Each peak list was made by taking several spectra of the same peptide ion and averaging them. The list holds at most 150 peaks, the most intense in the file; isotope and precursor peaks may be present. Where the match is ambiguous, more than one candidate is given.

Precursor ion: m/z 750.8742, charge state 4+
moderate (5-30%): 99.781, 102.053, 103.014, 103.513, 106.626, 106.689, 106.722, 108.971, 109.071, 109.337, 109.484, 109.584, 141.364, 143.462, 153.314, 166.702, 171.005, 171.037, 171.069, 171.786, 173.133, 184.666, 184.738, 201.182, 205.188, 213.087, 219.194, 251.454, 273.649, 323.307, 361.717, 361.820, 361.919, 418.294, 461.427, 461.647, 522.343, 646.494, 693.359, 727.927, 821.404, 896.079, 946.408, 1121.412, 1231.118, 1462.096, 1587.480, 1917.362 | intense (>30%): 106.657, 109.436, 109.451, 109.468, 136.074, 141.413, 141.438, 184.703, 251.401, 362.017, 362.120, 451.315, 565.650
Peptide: (itraq8)-LC(cam)DQISDAVLDAC(cam)LEQDPDSK(itraq8) (toss-up)
Peaks accounted for:
- y1 +K(itraq8), 451.315
- b1 +(itraq8)-L, 418.294
- b3 +C(cam)D, 693.359
- b4 +Q, 821.404
- E immonium, 102.053

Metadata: Sampled organism(s): Arabidopsis thaliana. The technique used to fragment the peptides was HCD.